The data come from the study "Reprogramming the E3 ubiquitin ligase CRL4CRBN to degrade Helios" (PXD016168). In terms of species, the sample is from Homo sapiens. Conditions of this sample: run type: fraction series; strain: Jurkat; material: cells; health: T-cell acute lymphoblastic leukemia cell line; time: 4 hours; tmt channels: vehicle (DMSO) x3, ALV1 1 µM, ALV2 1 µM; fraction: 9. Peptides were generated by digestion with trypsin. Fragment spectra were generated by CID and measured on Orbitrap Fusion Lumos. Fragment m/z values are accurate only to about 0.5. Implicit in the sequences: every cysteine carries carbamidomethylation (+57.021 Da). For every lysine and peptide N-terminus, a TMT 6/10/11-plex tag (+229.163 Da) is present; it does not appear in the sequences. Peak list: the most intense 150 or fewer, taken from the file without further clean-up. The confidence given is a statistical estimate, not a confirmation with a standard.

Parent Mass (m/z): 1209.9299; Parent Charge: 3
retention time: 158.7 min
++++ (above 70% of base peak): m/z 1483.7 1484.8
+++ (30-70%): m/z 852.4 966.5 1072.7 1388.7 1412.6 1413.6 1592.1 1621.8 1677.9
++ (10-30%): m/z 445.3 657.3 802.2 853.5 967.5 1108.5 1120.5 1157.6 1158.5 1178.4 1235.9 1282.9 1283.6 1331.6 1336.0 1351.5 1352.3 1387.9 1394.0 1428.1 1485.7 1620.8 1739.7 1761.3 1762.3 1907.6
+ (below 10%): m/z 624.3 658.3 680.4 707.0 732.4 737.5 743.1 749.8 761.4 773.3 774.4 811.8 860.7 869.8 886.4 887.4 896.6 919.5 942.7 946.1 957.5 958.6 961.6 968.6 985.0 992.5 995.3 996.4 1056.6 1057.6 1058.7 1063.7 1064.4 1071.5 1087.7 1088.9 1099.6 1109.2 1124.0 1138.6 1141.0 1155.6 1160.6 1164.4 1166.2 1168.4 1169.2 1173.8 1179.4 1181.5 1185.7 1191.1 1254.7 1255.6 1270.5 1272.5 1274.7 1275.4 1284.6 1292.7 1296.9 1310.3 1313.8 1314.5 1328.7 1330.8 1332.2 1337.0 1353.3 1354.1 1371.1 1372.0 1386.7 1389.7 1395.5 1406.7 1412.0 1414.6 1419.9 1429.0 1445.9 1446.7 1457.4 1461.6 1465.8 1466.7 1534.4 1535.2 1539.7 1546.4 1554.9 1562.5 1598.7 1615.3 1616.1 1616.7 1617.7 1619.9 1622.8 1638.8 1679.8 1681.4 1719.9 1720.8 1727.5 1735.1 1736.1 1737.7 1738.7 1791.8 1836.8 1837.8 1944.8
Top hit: unknown